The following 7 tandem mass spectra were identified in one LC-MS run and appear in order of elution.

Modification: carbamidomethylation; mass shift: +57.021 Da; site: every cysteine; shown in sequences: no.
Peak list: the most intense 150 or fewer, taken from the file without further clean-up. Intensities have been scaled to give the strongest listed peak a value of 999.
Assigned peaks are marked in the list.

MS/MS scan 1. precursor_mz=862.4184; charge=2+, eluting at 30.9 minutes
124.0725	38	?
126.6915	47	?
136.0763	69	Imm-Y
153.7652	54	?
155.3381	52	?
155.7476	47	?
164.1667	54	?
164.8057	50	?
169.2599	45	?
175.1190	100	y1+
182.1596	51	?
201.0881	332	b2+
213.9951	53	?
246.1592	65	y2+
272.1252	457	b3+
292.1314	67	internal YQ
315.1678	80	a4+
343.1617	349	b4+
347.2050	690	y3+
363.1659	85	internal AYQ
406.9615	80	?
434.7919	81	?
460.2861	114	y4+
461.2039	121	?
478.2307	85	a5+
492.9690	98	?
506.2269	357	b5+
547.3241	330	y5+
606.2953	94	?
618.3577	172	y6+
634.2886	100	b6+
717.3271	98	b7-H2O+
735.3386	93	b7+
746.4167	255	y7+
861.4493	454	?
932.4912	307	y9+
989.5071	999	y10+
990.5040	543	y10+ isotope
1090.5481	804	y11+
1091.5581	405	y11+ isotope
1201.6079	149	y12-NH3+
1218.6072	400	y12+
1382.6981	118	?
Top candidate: AEAAYQTGADQASITAR
Probability correct: 0.99
Other contenders: -
Monoisotopic mass: 1722.8173 Da
Matched intensity: 83%
Cleavages seen: 14 of 16
Source protein: Diablo IAP-binding mitochondrial protein (DIABLO, Q9NR28)
Location: 168-184
Order not fixed by the main ion series: A1-E2, A9-D10

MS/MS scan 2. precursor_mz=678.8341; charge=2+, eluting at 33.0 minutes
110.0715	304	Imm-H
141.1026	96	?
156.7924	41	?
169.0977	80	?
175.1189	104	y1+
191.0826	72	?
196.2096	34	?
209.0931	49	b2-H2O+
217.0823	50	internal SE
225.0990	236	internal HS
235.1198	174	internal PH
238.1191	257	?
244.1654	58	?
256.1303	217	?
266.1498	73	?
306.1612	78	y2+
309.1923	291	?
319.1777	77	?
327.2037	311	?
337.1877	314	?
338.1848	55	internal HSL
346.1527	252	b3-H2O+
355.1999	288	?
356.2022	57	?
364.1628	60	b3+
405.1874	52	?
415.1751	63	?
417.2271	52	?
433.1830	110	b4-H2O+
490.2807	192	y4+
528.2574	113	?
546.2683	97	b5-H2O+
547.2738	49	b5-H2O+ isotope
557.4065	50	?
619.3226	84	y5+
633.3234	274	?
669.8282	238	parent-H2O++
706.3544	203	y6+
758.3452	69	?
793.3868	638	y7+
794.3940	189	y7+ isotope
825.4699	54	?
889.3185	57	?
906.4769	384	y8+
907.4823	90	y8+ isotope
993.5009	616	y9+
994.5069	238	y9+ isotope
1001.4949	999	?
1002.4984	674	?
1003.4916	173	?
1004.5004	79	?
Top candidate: EPHSLSSEALMR
Probability correct: 0.99
Other contenders: -
Monoisotopic mass: 1355.6503 Da
Matched intensity: 47%
Cleavages seen: 8 of 11
Source protein: Diablo IAP-binding mitochondrial protein (DIABLO, Q9NR28)
Location: 64-75
Order not fixed by the main ion series: E1-H3, A9-L10

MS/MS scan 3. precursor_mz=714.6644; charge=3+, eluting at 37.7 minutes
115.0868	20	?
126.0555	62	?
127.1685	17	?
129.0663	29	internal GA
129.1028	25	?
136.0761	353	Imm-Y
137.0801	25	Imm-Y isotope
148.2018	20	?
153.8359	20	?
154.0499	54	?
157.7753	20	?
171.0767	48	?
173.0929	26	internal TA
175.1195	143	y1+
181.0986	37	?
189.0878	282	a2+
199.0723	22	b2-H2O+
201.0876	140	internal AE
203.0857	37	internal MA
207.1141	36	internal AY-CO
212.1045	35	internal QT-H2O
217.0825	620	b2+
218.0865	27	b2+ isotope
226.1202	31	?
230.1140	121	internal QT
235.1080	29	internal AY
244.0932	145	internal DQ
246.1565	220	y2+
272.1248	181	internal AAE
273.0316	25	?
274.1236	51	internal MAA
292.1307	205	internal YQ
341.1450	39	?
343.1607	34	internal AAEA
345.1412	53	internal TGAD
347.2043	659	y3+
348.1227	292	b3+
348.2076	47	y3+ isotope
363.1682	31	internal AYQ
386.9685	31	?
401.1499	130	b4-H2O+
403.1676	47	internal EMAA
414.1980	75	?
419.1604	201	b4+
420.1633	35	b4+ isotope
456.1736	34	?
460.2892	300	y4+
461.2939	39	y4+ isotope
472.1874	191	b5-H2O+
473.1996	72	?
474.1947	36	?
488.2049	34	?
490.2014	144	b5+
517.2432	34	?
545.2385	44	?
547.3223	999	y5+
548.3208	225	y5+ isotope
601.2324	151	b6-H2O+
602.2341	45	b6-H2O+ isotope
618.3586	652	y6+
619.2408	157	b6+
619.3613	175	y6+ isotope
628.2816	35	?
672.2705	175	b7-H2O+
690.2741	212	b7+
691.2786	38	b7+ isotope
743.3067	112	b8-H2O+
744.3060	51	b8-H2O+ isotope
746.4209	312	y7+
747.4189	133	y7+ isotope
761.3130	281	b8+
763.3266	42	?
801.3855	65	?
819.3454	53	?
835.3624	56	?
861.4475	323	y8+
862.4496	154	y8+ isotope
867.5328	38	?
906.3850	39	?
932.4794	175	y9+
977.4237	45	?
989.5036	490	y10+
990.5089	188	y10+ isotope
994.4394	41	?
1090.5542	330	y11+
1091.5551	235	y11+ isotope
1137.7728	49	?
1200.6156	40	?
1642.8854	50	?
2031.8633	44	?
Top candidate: SEMAAEAAYQTGADQASITAR
Probability correct: 0.99
Other contenders: -
Monoisotopic mass: 2140.9695 Da
Matched intensity: 88%
Cleavages seen: 18 of 20
Source protein: Diablo IAP-binding mitochondrial protein (DIABLO, Q9NR28)
Location: 164-184
Order not fixed by the main ion series: S1-E2, Y9-Q10

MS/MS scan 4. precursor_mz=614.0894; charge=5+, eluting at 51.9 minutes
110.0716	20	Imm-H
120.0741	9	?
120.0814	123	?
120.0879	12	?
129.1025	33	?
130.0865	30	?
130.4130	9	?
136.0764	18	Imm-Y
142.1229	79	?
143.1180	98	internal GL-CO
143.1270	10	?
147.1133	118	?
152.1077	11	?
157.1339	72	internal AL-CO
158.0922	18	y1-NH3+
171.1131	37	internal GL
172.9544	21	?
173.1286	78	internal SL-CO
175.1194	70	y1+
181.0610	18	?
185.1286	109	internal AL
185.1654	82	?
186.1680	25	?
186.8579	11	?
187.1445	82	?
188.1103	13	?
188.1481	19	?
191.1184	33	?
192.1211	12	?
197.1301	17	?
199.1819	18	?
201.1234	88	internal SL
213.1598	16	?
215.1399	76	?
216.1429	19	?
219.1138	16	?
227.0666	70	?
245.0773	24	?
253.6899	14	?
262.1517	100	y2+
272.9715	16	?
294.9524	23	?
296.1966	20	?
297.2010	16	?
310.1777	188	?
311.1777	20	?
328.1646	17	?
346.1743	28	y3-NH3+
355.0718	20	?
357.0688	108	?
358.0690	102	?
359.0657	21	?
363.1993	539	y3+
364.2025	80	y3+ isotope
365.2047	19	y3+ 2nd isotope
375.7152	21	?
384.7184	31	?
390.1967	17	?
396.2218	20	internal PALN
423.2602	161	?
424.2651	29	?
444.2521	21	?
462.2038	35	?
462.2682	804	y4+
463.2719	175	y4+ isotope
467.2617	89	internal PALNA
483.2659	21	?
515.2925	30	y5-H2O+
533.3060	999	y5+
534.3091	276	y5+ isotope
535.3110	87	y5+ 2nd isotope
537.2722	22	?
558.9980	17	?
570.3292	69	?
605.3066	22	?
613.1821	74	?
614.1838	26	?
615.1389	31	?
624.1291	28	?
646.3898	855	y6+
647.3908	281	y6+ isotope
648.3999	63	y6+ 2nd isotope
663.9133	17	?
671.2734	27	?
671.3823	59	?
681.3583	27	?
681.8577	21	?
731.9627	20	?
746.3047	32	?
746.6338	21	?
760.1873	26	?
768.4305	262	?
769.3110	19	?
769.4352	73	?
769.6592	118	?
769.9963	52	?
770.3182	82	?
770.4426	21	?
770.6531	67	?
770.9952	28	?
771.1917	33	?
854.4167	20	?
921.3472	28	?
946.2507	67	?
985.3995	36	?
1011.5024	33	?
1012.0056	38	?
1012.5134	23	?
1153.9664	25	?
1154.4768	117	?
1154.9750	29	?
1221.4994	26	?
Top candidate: GCMHCDADGLHSLSYHPALNAILAVTSR
Probability correct: 0.90
Other contenders: -
Monoisotopic mass: 3065.4270 Da
Matched intensity: 58%
Cleavages seen: 6 of 27
Source protein: Dual E2 ubiquitin-conjugating enzyme/E3 ubiquitin-protein ligase BIRC6 (BIRC6, Q9NR09)
Location: 61-88
Order not fixed by the main ion series: G1-I22

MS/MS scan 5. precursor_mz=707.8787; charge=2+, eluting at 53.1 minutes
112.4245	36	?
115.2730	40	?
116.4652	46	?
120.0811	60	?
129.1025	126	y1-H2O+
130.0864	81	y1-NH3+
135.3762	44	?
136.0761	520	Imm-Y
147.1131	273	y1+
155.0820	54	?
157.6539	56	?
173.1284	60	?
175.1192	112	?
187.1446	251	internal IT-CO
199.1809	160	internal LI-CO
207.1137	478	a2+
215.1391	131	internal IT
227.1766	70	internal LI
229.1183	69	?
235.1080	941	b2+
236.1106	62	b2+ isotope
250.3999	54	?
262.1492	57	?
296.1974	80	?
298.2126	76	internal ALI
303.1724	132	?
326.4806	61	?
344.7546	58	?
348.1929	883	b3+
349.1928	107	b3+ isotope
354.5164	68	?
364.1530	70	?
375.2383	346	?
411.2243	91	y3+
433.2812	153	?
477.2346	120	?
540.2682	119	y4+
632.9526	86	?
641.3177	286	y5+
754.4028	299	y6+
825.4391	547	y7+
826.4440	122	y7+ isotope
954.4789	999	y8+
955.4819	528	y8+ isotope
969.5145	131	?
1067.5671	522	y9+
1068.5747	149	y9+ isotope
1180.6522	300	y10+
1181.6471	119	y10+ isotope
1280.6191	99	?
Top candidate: YALIEAITEYTK
Probability correct: 0.99
Other contenders: -
Monoisotopic mass: 1413.7391 Da
Matched intensity: 80%
Cleavages seen: 9 of 11
Source protein: Diablo IAP-binding mitochondrial protein (DIABLO, Q9NR28)
Location: 94-105
Order not fixed by the main ion series: Y1-A2, Y10-T11

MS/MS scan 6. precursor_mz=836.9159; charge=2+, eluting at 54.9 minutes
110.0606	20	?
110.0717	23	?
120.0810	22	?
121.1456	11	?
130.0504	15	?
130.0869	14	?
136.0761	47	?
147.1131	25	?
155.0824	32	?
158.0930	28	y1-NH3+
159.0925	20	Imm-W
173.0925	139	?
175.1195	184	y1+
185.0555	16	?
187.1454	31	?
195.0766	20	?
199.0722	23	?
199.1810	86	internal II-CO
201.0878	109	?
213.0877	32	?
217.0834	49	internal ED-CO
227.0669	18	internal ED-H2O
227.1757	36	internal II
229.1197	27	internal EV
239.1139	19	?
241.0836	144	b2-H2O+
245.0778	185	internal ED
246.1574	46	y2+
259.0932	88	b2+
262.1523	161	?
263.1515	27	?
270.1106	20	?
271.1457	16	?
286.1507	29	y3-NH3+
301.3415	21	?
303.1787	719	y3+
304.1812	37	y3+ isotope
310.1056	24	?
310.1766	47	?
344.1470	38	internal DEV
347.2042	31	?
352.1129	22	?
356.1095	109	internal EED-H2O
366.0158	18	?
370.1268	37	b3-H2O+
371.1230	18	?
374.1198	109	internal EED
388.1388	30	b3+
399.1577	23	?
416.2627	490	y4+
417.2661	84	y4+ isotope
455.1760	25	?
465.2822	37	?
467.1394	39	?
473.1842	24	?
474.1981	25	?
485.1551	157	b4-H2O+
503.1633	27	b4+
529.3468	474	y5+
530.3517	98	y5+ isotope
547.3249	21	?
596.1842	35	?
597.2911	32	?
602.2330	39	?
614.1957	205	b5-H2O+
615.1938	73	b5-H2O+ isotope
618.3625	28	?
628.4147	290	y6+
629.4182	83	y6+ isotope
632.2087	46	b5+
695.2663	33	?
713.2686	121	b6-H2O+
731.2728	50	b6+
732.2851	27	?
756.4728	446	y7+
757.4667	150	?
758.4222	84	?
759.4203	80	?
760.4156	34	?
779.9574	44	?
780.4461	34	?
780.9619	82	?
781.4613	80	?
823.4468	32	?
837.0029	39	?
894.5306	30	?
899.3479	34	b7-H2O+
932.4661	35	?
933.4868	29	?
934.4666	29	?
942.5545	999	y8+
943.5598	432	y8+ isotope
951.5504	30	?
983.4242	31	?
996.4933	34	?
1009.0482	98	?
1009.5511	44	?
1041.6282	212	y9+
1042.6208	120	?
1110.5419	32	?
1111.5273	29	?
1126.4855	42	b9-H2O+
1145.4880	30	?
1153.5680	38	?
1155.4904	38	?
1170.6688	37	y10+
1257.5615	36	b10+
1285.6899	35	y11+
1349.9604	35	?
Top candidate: EEEDEVWQVIIGAR
Probability correct: 0.99
Other contenders: -
Monoisotopic mass: 1671.8104 Da
Matched intensity: 70%
Cleavages seen: 12 of 13
Source protein: Diablo IAP-binding mitochondrial protein (DIABLO, Q9NR28)
Location: 127-140
Order not fixed by the main ion series: none

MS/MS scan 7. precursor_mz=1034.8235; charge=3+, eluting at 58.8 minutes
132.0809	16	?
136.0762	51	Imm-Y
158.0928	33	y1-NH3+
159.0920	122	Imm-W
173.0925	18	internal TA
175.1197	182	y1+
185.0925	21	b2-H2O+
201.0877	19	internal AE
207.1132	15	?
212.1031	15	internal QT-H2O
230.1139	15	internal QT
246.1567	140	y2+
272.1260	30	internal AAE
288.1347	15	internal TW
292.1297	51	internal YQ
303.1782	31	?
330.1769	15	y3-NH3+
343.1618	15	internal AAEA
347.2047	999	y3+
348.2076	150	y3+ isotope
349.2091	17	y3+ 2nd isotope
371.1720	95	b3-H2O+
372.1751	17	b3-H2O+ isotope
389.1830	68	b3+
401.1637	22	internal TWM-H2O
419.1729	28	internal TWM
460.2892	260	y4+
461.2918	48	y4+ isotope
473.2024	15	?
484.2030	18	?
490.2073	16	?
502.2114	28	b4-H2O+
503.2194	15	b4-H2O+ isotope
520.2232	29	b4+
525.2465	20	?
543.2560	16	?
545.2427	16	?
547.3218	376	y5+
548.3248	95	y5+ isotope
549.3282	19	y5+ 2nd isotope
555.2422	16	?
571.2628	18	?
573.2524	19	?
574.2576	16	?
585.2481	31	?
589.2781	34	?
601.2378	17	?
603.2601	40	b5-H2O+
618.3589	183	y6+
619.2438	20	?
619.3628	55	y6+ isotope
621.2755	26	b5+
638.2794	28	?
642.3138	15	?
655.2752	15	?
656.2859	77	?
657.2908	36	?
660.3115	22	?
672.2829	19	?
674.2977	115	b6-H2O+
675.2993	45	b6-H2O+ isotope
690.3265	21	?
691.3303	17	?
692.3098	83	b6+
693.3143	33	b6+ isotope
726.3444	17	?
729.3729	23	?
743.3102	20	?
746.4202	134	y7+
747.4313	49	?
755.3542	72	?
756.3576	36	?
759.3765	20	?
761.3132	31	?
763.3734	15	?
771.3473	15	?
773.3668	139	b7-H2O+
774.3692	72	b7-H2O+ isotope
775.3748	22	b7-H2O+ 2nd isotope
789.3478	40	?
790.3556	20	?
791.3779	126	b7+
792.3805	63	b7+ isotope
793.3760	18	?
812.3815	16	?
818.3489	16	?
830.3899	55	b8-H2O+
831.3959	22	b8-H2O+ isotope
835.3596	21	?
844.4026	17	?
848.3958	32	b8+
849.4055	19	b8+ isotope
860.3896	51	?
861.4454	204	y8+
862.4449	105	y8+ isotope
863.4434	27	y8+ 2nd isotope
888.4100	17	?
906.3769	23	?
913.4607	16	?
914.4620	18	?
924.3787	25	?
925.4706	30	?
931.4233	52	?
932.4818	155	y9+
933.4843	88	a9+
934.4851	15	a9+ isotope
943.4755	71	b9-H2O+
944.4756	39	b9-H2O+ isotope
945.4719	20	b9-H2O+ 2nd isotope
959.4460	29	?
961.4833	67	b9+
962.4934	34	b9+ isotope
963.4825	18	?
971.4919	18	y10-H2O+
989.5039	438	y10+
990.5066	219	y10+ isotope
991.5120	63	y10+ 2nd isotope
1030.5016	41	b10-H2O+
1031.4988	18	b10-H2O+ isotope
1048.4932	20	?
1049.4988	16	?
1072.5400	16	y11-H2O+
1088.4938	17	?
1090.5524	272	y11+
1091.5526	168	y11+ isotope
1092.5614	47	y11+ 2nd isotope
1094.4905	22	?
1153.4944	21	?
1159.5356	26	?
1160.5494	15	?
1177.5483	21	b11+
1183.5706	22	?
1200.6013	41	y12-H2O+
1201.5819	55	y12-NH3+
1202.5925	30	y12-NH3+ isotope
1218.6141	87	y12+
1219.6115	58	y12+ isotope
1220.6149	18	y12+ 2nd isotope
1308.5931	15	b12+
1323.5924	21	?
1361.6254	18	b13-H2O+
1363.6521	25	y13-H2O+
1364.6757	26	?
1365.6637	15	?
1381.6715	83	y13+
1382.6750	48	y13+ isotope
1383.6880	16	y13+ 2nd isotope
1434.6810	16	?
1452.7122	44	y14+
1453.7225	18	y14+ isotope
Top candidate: TTWMTAVGLSEMAAEAAYQTGADQASITAR
Probability correct: 0.99
Other contenders: -
Monoisotopic mass: 3101.4434 Da
Matched intensity: 82%
Cleavages seen: 23 of 29
Source protein: Diablo IAP-binding mitochondrial protein (DIABLO, Q9NR28)
Location: 155-184
Order not fixed by the main ion series: T1-W3, S10-E11, A13-A16

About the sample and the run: Species: Homo sapiens. Fragmented by HCD.